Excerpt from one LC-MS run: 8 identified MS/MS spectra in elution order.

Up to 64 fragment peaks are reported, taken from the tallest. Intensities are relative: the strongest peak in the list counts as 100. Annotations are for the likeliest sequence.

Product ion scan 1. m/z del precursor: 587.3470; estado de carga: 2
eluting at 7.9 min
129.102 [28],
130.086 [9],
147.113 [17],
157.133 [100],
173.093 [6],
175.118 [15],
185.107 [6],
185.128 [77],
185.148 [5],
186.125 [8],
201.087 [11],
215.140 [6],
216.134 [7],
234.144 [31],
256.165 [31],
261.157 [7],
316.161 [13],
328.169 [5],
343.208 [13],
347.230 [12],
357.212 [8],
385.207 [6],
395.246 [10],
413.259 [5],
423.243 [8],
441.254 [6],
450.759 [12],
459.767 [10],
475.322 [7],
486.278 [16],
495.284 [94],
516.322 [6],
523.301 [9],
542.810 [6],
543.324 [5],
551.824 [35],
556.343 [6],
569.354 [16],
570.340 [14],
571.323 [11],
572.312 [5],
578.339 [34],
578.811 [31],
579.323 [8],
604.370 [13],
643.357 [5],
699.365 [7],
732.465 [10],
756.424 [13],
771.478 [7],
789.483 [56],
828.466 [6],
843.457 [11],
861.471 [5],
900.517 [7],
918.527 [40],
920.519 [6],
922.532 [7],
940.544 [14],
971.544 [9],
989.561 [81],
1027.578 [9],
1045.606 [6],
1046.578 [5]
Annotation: 129.102 is y1-H2O, 130.086 is y1-NH3, 147.113 is y1, 157.133 is a2, 173.093 is int. AE-CO, 185.128 is b2, 186.125 is int. GK, 201.087 is int. AE, 216.134 is y2-H2O, 234.144 is y2, 256.165 is b3, 347.230 is y3, 357.212 is a4, 385.207 is b4, 395.246 is y7++, 450.759 is y8-H2O++, 459.767 is y8++, 475.322 is y4, 486.278 is y9-H2O++, 495.284 is y9++, 551.824 is y10++, 578.339 is prec-H2O++, 604.370 is y5, 699.365 is b7, 732.465 is y6, 771.478 is y7-H2O, 789.483 is y7, 900.517 is y8-H2O, 918.527 is y8, 922.532 is b9-H2O, 940.544 is b9, 971.544 is y9-H2O, 989.561 is y9, 1027.578 is b10
Peptide candidates: {"ALAEGKEKLSK": "very strong, 99%"}
Modified residues: none
Monoisotopic mass: 1172.6765 Da
Intensity explained: 76%
Backbone bonds with an ion: 10 of 10
Protein: Chaperone protein ClpB (clpB, B2UQD4)

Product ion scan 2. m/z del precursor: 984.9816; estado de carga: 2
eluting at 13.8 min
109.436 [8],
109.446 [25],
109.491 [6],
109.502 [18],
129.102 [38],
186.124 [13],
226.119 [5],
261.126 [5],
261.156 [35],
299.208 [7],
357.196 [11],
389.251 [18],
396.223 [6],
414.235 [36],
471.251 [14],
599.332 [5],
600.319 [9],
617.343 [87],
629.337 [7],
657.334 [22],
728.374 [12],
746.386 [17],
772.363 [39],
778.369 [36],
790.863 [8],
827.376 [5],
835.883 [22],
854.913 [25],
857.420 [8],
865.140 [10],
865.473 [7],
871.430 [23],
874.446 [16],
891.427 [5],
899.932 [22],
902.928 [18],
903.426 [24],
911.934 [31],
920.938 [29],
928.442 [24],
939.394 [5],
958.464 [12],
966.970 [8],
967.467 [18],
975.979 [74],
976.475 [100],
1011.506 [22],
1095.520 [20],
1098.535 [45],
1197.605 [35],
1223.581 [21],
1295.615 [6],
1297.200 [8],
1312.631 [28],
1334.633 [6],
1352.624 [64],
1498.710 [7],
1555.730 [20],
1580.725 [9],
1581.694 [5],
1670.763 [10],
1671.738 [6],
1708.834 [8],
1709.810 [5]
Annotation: 129.102 is y1-H2O, 186.124 is int. GK, 261.156 is y2, 299.208 is b3, 357.196 is int. PMK, 389.251 is y3, 396.223 is b4-H2O, 414.235 is b4, 600.319 is y5-NH3, 617.343 is y5, 629.337 is a6, 657.334 is b6, 728.374 is y6-H2O, 746.386 is y6, 772.363 is b7, 778.369 is y13++, 790.863 is b14++, 827.376 is y14-NH3++, 835.883 is y14++, 854.913 is b15++, 857.420 is y7-NH3, 871.430 is b8, 874.446 is y7, 899.932 is y15++, 902.928 is b16-H2O++, 903.426 is b16-NH3++, 911.934 is b16++, 928.442 is y16++, 958.464 is b9, 975.979 is prec-H2O++, 976.475 is prec-NH3++, 1011.506 is y8, 1095.520 is b10, 1098.535 is y9, 1197.605 is y10, 1223.581 is b11, 1295.615 is y11-NH3, 1312.631 is y11, 1352.624 is b12, 1498.710 is y12, 1555.730 is y13, 1580.725 is b14, 1670.763 is y14
Peptide candidates: {"LGKDGWDVSHQEPMKNK": "very strong, 99%"}
Modified residues: none
Monoisotopic mass: 1967.9523 Da
Intensity explained: 84%
Backbone bonds with an ion: 15 of 16
Protein: Non-specific serine/threonine protein kinase (Amuc_1769, B2UMN1)

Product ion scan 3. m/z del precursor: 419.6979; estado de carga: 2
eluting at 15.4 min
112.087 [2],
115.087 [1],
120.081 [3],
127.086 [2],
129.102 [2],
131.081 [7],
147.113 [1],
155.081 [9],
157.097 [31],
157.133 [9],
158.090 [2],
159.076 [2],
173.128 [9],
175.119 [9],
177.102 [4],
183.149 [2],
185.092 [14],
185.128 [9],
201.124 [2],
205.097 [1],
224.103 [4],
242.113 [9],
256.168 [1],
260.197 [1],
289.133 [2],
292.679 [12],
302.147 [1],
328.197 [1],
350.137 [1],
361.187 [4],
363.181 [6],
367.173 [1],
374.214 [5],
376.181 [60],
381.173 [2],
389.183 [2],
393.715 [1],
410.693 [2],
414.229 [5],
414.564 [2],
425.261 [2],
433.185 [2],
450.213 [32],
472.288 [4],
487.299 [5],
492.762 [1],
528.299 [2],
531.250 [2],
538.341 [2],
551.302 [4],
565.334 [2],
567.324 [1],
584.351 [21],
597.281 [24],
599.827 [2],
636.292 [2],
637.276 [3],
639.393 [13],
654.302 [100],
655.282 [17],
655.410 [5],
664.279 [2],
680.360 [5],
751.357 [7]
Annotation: 112.087 is Imm-R-NH3, 120.081 is Imm-F, 127.086 is int. PG-CO, 155.081 is int. PG, 157.097 is a2, 158.090 is y1-NH3, 175.119 is y1, 177.102 is int. GF-CO, 185.092 is b2, 205.097 is int. GF, 224.103 is b3-H2O, 242.113 is b3, 289.133 is y2-NH3, 361.187 is a4, 363.181 is y3, 367.173 is y7-H2O++, 376.181 is y7++, 389.183 is b4, 410.693 is prec-H2O++, 433.185 is y4-NH3, 450.213 is y4, 597.281 is y5, 636.292 is y6-H2O, 637.276 is y6-NH3, 654.302 is y6, 664.279 is b7, 751.357 is y7
Peptide candidates: {"SPGFSGMR": "very strong, 99%"}
Modified residues: none
Monoisotopic mass: 837.3803 Da
Intensity explained: 67%
Backbone bonds with an ion: 6 of 7
Protein: FtsX-like permease family protein (Amuc_0334, B2UMW7)

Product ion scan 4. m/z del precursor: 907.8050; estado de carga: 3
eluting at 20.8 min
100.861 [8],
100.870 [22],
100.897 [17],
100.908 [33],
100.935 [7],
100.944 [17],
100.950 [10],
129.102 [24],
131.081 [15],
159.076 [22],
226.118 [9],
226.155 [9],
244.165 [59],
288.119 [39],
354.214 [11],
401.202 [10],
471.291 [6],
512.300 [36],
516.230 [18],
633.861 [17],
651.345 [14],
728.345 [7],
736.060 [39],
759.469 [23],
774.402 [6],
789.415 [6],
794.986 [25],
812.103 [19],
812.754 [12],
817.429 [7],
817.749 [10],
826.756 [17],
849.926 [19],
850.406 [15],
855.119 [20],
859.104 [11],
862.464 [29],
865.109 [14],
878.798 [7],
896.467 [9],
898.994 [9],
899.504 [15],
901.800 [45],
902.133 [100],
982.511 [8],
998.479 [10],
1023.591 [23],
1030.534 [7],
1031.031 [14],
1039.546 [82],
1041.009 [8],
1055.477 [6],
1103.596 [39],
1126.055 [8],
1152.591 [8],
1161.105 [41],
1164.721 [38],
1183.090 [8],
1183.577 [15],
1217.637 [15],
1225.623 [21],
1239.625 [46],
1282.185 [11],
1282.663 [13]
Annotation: 129.102 is y1-H2O, 131.081 is a2, 159.076 is b2, 226.118 is int. PQ, 226.155 is y2-H2O, 244.165 is y2, 288.119 is b3, 354.214 is int. KPQ, 401.202 is b4, 471.291 is y4, 512.300 is y9++, 516.230 is b5, 633.861 is y11++, 728.345 is b12++, 812.103 is y20+++, 855.119 is y21+++, 862.464 is y14++, 901.800 is prec-H2O+++, 902.133 is prec-NH3+++, 982.511 is y16-NH3++, 998.479 is b9, 1023.591 is y9, 1030.534 is y17-H2O++, 1031.031 is y17-NH3++, 1039.546 is y17++, 1103.596 is y18++, 1126.055 is b19++, 1152.591 is y19-NH3++, 1161.105 is y19++, 1183.090 is b20++, 1217.637 is y20++, 1239.625 is b21++
Peptide candidates: {"SAELDKPQEWRDKDGRLPENLPK": "very strong, 99%"}
Modified residues: none
Monoisotopic mass: 2720.3882 Da
Intensity explained: 62%
Backbone bonds with an ion: 11 of 22
Protein: Tetraacyldisaccharide 4'-kinase (lpxK, B2UPD5)

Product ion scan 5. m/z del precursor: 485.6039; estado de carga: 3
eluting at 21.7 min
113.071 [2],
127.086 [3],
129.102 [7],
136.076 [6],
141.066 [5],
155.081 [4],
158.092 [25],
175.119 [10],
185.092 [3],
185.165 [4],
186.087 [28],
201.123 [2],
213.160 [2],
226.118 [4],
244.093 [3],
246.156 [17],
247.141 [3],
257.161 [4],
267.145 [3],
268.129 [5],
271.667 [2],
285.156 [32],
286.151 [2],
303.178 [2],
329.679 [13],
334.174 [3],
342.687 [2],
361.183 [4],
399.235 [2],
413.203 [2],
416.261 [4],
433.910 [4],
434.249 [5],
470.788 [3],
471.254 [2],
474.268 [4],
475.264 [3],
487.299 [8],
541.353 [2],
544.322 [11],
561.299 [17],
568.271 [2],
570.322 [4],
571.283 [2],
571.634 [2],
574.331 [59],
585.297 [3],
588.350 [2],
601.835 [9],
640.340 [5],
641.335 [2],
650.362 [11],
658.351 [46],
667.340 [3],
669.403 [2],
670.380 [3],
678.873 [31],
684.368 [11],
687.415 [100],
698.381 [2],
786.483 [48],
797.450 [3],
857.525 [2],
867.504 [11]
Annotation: 158.092 is y1-NH3, 175.119 is y1, 246.156 is y2, 329.679 is y6++, 334.174 is b6-NH3++, 342.687 is b6++, 361.183 is y3, 413.203 is int. PSID, 471.254 is b4, 474.268 is y4, 561.299 is y5, 570.322 is b5, 640.340 is y6-H2O, 658.351 is y6, 667.340 is b6-NH3, 684.368 is b6, 797.450 is b7
Peptide candidates: {"VKDQVNLPSIDAR": "very strong, 99%"}
Modified residues: none
Monoisotopic mass: 1453.7889 Da
Intensity explained: 27%
Backbone bonds with an ion: 9 of 12
Protein: Adenylosuccinate lyase (Amuc_1941, B2UNN8)
Looks chimeric with: NAVISALQR, charge 2, m/z 486.29; its peaks: 186.087 is b2, 285.156 is b3, 303.178 is y2, 416.261 is y3, 487.299 is y4, 574.331 is y5, 687.415 is y6, 786.483 is y7, 857.525 is y8

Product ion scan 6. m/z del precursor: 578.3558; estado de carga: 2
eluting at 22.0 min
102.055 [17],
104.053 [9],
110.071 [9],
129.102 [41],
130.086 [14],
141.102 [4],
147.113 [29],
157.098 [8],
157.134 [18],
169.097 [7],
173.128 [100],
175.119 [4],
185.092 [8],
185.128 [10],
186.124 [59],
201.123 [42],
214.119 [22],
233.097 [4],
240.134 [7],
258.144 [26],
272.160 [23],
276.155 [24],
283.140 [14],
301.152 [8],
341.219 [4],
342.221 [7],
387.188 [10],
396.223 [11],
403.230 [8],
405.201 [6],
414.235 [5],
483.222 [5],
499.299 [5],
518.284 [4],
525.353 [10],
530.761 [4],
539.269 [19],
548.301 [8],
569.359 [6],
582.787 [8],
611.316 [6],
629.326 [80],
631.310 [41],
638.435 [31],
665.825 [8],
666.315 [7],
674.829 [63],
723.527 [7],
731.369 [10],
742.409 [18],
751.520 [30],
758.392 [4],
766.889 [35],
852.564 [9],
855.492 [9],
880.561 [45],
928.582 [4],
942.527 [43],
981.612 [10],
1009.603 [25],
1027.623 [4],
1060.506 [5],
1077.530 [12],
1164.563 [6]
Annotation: 102.055 is Imm-E, 129.102 is y1-H2O, 130.086 is y1-NH3, 147.113 is y1, 258.144 is y2-H2O, 276.155 is y2, 387.188 is y3-H2O, 405.201 is y3, 518.284 is y4, 525.353 is b5, 569.359 is prec-H2O++, 638.435 is b6, 723.527 is a7, 751.520 is b7, 852.564 is a8, 880.561 is b8, 928.582 is y8, 981.612 is a9, 1009.603 is b9
Peptide candidates: {"ARVVVLLEEK": "strong, 90%"}
Modified residues: none
Monoisotopic mass: 1154.7023 Da
Intensity explained: 31%
Backbone bonds with an ion: 6 of 9
Protein: Uncharacterized protein (Amuc_1473, B2UL22)

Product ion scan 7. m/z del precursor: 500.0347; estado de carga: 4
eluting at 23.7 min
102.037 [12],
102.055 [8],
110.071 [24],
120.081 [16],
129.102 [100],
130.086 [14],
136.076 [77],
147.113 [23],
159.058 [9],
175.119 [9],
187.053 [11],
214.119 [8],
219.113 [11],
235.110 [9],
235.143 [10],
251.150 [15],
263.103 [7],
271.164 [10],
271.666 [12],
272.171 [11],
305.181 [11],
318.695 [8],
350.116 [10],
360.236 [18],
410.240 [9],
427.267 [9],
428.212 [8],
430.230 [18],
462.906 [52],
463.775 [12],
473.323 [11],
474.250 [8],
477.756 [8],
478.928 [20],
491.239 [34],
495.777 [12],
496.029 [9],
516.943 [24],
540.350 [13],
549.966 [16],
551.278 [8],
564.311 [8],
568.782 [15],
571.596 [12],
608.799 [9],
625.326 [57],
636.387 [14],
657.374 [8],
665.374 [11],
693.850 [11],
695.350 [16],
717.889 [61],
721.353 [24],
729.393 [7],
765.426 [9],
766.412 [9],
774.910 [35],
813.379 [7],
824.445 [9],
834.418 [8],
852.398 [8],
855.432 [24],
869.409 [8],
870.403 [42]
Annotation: 102.055 is Imm-E, 110.071 is Imm-H, 120.081 is Imm-F, 129.102 is y1-H2O, 130.086 is y1-NH3, 147.113 is y1, 305.181 is y3, 410.240 is b4-NH3, 427.267 is b4, 428.212 is y8++, 477.756 is y9++, 495.777 is prec-NH3++++, 496.029 is prec-NH3++++ isotope, 540.350 is b5, 551.278 is y10++, 608.799 is y11++, 657.374 is b12++, 729.393 is y13++, 855.432 is y8
Peptide candidates: {"KANIIKIDFVGNEHISAK": "very strong, 99%"}
Modified residues: none
Monoisotopic mass: 1996.1106 Da
Intensity explained: 28%
Backbone bonds with an ion: 9 of 17
Protein: Outer membrane protein assembly factor BamA (Amuc_1053, B2UQZ4)

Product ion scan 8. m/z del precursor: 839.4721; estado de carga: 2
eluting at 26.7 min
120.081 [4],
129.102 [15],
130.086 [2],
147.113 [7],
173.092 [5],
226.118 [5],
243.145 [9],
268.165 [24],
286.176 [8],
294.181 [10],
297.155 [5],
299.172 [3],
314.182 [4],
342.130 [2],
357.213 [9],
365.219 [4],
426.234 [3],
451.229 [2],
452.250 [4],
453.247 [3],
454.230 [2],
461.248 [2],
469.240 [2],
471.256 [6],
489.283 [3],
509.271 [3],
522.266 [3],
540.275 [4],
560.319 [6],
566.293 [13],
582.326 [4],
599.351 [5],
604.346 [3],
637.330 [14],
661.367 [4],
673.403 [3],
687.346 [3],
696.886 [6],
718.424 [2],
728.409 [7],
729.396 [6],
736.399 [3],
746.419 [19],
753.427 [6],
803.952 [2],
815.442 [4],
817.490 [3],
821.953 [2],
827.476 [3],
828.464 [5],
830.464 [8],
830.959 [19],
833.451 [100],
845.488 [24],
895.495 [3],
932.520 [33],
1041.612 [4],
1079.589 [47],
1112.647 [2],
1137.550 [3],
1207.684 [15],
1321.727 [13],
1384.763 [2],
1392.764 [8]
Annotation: 120.081 is Imm-F, 129.102 is y1-H2O, 130.086 is y1-NH3, 147.113 is y1, 173.092 is b2, 243.145 is int. NK, 268.165 is b3-H2O, 286.176 is b3, 294.181 is y2, 299.172 is int. IAN, 314.182 is int. ANK, 357.213 is b4, 365.219 is y3, 452.250 is y4, 453.247 is b5-H2O, 454.230 is b5-NH3, 461.248 is int. ANKF, 469.240 is int. PVAGGS, 471.256 is b5, 489.283 is int. NKFV, 509.271 is y5, 566.293 is y6, 582.326 is b6-NH3, 599.351 is b6, 604.346 is y12++, 637.330 is y7, 661.367 is y13++, 696.886 is y14++, 718.424 is a7, 728.409 is b7-H2O, 729.396 is b7-NH3, 736.399 is y8, 746.419 is b7, 753.427 is y15++, 803.952 is y16++, 815.442 is y9-H2O, 817.490 is a8, 827.476 is b8-H2O, 828.464 is b8-NH3, 830.464 is prec-H2O++, 830.959 is prec-NH3++, 833.451 is y9, 845.488 is b8, 932.520 is y10, 1041.612 is b10, 1079.589 is y11, 1112.647 is b11, 1207.684 is y12, 1321.727 is y13, 1384.763 is b15, 1392.764 is y14
Peptide candidates: {"ATIANKFVPVAGGSAFK": "very strong, 99%"}
Modified residues: none
Monoisotopic mass: 1676.9250 Da
Intensity explained: 92%
Backbone bonds with an ion: 16 of 16
Protein: Elongation factor G (fusA, B2UMU2)

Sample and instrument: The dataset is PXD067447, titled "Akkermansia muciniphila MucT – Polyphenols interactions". In terms of species, the sample is from Akkermansia muciniphila ATCC BAA-835. Digestion enzyme: trypsin. Mass spectrometer Orbitrap Exploris 480, fragmentation HCD.